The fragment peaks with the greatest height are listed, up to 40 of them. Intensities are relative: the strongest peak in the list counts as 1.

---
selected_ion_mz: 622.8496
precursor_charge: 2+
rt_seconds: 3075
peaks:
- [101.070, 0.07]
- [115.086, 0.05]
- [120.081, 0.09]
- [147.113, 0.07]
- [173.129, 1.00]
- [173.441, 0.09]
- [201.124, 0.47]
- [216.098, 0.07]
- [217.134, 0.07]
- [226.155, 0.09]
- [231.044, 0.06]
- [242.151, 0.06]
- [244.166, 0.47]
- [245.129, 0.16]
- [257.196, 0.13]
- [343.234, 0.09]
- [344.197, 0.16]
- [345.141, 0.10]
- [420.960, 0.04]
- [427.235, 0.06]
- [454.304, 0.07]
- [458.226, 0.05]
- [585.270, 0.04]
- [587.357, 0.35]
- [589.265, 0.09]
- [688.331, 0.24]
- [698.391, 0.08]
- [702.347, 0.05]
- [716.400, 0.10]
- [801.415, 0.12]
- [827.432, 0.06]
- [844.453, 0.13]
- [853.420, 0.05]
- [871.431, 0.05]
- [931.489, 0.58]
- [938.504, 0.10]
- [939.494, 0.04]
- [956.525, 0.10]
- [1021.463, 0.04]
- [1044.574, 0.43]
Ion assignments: 147.113 is y1 +K, 244.166 is y2 +P, 343.234 is y3 +V, 587.357 is y5 +PF, 716.400 is y6 +E, 844.453 is y7 +Q, 931.489 is y8 +S, 1044.574 is y9 +I, 201.124 is b2 +TV, 226.155 is y2-H2O, 698.391 is y6-H2O, 827.432 is y7-NH3, 173.129 is a2, 216.098 is int. SQ, 217.134 is int. PF-CO, 245.129 is int. PF, 344.197 is int. PFV, 345.141 is int. SQE, 458.226 is int. ISQE, 101.070 is imm. Q, 120.081 is imm. F
Hits:
- TVISQEPFVPK, probability 99%
Formula: C58H93N13O17
Theoretical neutral mass: 1243.6812 Da
Error: +2.7 ppm
Share of listed intensity explained: 76%
Bonds covered: 8 of 10
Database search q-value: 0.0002
Source protein: Targeting protein for Xklp2 (TPX2, Q9ULW0)
Location: 631-641
Organism: Homo sapiens

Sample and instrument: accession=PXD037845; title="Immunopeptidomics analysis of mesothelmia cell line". The sample comes from Homo sapiens. Keep in mind that nobody digested this sample with a protease before measuring it. The instrument used was Orbitrap Fusion.